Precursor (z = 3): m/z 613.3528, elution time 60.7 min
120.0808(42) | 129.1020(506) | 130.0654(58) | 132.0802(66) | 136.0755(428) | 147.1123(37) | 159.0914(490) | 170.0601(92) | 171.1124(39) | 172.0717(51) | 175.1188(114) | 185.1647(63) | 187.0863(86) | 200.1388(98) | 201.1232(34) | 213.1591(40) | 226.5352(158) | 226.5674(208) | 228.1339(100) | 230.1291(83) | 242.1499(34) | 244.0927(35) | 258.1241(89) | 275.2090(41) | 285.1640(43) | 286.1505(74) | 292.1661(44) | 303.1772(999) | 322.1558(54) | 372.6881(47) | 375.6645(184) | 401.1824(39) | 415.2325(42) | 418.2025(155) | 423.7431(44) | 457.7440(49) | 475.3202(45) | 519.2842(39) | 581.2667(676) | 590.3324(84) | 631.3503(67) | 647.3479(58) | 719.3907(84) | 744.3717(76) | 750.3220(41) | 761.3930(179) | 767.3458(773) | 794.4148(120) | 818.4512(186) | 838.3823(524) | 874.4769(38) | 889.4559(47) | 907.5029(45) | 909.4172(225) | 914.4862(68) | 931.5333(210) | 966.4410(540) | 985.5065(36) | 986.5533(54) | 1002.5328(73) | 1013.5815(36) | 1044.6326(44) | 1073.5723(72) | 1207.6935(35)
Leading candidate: AKGFVQYIIVEDSIKK - 0.99
Modified residues: none
Chemical formula: C86H140N20O24
Theoretical neutral mass: 1837.0349 Da
Precursor mass error: +0.9 ppm
Cleavages seen: 9 of 15
Protein's organism: Fervidobacterium pennivorans
Neutral mass: 1837.037 Da
Order not fixed by the main ion series: A1-K2, G3-Q6, E11-D12, S13-I14
Assigned peaks: 120.08 is b3-H2O 2+ | 129.10 is y1-H2O | 136.08 is imm Y | 147.11 is y1 | 200.14 is b2 | 275.21 is y2 | 475.32 is y4 | 631.35 is b6 | 719.39 is y6 | 794.41 is b7 | 818.45 is y7 | 907.50 is b8 | 931.53 is y8 | 1044.63 is y9 | 1207.69 is y10
Another precursor seems to contribute: YKNLAGNLGAAWYDQR, 3+, precursor 613.98. Ions: 175.12 is y1 | 292.17 is b2 | 303.18 is y2 | 418.20 is y3 | 581.27 is y4 | 647.35 is b6 | 761.39 is b7 | 767.35 is y5 | 838.38 is y6 | 874.48 is b8 | 909.42 is y7 | 966.44 is y8 | 1002.53 is b10 | 1073.57 is b11

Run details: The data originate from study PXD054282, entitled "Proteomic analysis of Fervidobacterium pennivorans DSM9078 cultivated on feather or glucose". The sample derives from Fervidobacterium pennivorans DSM 9078. Sample conditions: strain: DSM 9078; genome: CP003260. Enzyme used for proteolysis: trypsin. Acquired on Orbitrap Exploris 480.